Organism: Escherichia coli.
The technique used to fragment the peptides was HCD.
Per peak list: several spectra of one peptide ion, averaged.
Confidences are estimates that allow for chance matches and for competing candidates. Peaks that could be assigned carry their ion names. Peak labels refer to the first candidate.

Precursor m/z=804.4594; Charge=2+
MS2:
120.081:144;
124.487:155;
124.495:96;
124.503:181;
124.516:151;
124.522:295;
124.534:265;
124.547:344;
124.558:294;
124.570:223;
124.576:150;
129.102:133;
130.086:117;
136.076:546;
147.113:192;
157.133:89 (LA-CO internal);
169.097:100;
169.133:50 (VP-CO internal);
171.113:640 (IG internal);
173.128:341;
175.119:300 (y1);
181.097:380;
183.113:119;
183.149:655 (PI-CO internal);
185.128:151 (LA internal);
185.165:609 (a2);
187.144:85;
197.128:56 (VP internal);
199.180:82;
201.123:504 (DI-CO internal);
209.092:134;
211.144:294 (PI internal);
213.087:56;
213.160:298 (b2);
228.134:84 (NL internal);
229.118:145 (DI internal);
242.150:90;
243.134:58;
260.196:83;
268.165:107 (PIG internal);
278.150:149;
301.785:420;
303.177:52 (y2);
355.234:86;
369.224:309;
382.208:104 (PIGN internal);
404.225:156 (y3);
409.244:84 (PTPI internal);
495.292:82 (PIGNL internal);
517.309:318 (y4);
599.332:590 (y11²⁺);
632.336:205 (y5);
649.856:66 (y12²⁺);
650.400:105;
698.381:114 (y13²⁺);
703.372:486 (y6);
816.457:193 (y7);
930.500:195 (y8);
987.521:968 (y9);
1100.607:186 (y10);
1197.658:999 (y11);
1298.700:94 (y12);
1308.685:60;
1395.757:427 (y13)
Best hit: IVPTPIGNLADITQR (almost certain, 99%)
Modifications: none
Formula: C71H122N20O22
Calculated monoisotopic mass: 1606.9043 Da
Cleavages seen: 13 of 14
Source protein: Ribosomal RNA small subunit methyltransferase I (rsmI, P67087)
Protein positions: 16-30
Organism: Escherichia coli